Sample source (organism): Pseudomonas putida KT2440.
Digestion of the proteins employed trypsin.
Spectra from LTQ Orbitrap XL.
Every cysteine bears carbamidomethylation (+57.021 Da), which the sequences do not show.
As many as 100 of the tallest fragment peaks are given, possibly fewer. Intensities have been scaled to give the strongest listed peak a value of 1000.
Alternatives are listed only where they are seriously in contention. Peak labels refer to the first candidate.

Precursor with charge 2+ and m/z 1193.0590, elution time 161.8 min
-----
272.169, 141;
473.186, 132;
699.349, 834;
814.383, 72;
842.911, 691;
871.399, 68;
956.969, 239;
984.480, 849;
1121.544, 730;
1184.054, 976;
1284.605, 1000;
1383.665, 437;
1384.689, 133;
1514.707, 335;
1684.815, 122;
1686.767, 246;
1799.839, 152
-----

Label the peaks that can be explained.
y(11) = 1284.605; prec-H2O^2+ = 1184.054; y(9) = 984.480; y(6) = 699.349; y(10) = 1121.544; y(15)^2+ = 842.911; y(12) = 1383.665; y(13) = 1514.707; b(15) = 1686.767; y(17)^2+ = 956.969; y(16) = 1799.839; y(2) = 272.169; b(4) = 473.186; y(15) = 1684.815; y(7) = 814.383; b(8) = 871.399

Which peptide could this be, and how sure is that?
EVEDIDGLMVYHGLDGQNQPR
Confidence: 0.99